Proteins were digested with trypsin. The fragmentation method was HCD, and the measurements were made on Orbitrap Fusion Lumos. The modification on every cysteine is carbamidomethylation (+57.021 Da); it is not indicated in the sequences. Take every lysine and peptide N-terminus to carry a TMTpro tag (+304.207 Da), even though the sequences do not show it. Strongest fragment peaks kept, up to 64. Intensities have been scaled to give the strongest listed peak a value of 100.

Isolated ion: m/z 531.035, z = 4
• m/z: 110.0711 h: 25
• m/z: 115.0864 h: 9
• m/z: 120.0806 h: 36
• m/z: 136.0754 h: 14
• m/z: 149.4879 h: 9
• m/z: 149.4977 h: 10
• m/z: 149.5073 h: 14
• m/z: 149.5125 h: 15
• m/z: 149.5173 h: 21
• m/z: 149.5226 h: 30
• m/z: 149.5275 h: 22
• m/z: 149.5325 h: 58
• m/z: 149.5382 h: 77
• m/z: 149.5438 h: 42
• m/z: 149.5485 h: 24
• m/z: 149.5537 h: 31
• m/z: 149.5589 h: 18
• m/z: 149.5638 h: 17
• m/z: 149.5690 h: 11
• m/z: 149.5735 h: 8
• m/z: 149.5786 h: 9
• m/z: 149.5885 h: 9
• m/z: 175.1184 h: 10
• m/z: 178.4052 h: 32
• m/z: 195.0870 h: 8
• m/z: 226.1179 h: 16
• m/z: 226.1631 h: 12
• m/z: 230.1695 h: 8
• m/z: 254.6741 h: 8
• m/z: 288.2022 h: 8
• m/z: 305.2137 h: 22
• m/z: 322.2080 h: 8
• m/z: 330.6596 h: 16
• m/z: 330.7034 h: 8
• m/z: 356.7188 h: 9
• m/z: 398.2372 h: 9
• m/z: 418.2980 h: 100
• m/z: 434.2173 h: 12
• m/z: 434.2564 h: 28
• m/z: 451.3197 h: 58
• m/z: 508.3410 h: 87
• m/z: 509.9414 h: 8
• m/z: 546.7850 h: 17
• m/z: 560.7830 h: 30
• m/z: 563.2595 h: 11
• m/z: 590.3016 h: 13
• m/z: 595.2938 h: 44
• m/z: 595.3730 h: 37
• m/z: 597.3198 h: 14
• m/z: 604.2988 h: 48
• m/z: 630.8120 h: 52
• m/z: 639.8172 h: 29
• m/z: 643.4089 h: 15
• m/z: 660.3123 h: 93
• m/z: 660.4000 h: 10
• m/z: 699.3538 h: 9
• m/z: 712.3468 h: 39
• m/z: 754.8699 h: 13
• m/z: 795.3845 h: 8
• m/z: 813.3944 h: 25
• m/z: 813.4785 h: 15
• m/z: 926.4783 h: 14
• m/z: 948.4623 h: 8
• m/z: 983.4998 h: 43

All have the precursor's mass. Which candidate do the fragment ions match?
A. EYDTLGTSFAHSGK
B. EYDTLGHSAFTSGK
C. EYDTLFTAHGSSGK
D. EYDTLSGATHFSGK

Candidate B.

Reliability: near certain, 99%
Peak annotations: 110.0711: H immonium, 120.0806: F immonium, 136.0754: Y immonium, 195.0870: int GH, 226.1631: y1^2, 254.6741: y2^2, 305.2137: tag ion, 434.2564: b1, 451.3197: y1, 508.3410: y2, 560.7830: b7^2, 595.2938: b8-18^2, 595.3730: y3, 597.3198: b2, 604.2988: b8^2, 630.8120: b9-18^2, 639.8172: b9^2, 712.3468: b3, 754.8699: b11-18^2, 795.3845: b4-18, 813.3944: b4, 926.4783: b5, 983.4998: b6